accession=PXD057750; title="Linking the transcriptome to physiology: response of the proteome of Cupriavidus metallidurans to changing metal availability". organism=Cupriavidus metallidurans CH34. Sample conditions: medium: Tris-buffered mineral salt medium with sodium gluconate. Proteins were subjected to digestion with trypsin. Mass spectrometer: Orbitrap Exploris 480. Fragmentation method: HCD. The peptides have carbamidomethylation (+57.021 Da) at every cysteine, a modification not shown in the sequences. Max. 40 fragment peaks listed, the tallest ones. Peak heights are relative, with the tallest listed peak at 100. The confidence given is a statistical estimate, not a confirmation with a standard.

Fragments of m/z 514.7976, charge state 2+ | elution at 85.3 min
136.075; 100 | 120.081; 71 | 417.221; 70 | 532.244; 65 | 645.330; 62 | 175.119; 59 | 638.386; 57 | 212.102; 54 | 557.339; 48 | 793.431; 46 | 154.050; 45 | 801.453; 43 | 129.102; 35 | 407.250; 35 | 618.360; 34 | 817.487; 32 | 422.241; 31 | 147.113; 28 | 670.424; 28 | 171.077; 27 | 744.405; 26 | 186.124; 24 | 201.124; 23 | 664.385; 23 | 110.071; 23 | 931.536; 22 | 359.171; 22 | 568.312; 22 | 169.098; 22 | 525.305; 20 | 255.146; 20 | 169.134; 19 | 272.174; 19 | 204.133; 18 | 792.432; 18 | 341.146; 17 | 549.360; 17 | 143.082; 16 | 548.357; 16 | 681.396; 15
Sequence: PNFLATIPR - very high, 99%
Calculated monoisotopic mass: 1027.5815 Da | Precursor mass error: -0.8 ppm | Intensity explained: 27% | Protein: Aminotransferase (asdA, Q1LLW3) | Organism: Cupriavidus metallidurans | Neutral mass: 1027.581 Da
Peaks accounted for:
immonium F: 120.081
y1: 175.119
b2: 212.102
y5: 557.339
y7: 817.487
y6: 670.424
y8: 931.536
b3: 359.171
y2-NH3: 255.146
y2: 272.174